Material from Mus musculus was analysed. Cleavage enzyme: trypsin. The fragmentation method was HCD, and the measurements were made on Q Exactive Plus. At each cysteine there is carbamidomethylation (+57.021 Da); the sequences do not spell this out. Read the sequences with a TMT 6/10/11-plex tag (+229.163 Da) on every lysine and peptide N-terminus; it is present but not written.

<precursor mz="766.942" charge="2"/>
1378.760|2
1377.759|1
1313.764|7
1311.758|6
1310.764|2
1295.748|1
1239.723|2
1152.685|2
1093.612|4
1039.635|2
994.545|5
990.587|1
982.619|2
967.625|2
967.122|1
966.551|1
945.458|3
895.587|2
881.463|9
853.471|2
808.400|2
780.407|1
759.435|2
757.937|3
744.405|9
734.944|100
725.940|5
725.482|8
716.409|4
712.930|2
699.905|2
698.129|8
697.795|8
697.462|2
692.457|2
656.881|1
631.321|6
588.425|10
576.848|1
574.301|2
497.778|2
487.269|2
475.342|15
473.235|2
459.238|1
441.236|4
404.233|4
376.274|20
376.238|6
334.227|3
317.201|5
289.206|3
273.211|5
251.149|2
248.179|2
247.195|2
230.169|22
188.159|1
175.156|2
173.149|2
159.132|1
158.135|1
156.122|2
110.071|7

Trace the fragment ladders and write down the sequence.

Precursor at m/z 766.942 and 2+, hence neutral mass 1531.869 Da.

y series, C-terminal end first, starting from the mass of water plus a proton (19.018):
y1 376.274: +357.256 = K(+229.16)
y2 475.342: +99.068 = V
y3 588.425: +113.083 = L/I
y4 725.482: +137.057 = H
y6 895.587: +170.105 = maybe A + V, or G + L/I; order not shown
y7 982.619: +87.032 = S
Final y -> MH+: 550.26 = a gap of unknown composition

The b-ion series, read from the N-terminus, with a start of 1.007 (one proton):
b1 317.201: +316.194 = S with the terminal +229.16
b2 404.233: +87.032 = S
b? 808.400: +404.167 = a gap of unknown composition
b? 945.458: +137.058 = H
From the end of the b ladder to the whole peptide (MH+, less water): 569.41 = a gap of unknown composition

Joining the ladders at b 404.233 and y 982.619: 147.03 = M(+15.99)

Together the steps give SSM(ox)S<gap 170.105>HLVK, with each open stretch written as its mass. Any L could be I.

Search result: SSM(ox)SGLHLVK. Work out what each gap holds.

Gap 170.105 -> GL (170.106)
Its calculated mass is 1531.880 Da, and the precursor gives 1531.869.

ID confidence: 0.99
Marked peaks: precursor-CH4SO++ = 734.944, cleaved tag = 230.169, y1+ = 376.274, y2+ = 475.342, y3+ = 588.425, b7-CH4SO+ = 881.463, b6-CH4SO+ = 744.405, y4+ = 725.482, H immonium = 110.071, a2+ = 376.238, b5-CH4SO+ = 631.321, b8-CH4SO+ = 994.545, b1+ = 317.201, b9-CH4SO+ = 1093.612, b2+ = 404.233, precursor-H2O++ = 757.937, a1+ = 289.206, b7+ = 945.458, b3-CH4SO+ = 487.269, y6+ = 895.587, b6+ = 808.400, b7++ = 473.235, y7+ = 982.619, y9-CH4SO+ = 1152.685, b4-CH4SO+ = 574.301, a6+ = 780.407